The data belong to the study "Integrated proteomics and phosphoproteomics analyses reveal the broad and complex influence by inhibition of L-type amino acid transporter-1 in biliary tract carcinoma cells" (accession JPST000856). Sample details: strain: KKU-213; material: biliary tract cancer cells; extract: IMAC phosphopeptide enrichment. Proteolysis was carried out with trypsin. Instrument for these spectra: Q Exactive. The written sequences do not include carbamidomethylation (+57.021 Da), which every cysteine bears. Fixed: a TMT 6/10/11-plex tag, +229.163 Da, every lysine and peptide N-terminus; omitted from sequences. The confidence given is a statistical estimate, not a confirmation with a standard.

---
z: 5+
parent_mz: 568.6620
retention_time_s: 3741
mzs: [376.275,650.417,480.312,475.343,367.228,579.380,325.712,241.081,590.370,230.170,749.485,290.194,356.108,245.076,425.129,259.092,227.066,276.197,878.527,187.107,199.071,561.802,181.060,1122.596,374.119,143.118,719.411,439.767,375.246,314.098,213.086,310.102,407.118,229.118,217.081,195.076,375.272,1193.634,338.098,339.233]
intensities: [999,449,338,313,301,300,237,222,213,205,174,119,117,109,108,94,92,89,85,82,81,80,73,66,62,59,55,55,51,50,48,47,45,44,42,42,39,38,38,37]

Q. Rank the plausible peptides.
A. HLVAVEEDAES[Phospho]EDEEEEDVK (very strong, 99%)

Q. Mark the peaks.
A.
y1: 376.275
b4: 650.417
b2: 480.312
y2: 475.343
b1: 367.228
b3: 579.380
b4^2: 325.712
internal EE-18: 241.081
y3: 590.370
intact tag: 230.170
b5: 749.485
b3^2: 290.194
internal EED-18: 356.108
internal ED: 245.076
internal EE: 259.092
internal ED-18: 227.066
b6: 878.527
b8^2: 561.802
b8: 1122.596
internal EED: 374.119
y4: 719.411
b6^2: 439.767
b5^2: 375.246
internal VE: 229.118
internal ED-28: 217.081
b9: 1193.634
a1: 339.233